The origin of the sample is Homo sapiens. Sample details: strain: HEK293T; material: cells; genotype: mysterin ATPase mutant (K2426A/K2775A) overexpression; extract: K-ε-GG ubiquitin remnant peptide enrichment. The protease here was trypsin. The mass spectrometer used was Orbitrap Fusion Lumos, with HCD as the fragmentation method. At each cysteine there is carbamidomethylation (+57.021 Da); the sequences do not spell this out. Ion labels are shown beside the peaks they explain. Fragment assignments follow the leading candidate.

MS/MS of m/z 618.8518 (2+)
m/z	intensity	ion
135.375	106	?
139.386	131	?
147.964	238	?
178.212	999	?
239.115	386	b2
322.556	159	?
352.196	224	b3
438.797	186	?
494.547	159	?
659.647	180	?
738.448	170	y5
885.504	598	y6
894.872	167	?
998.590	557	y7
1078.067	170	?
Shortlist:
1. THIFK[GG]IHAR	0.90
Molecular formula: C56H89N19O13
Calculated mass: 1235.6887 Da
Precursor error: +0.3 ppm
Backbone bonds with an ion: 3 of 8
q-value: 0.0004
Organism: Homo sapiens
Neutral mass: 1235.689 Da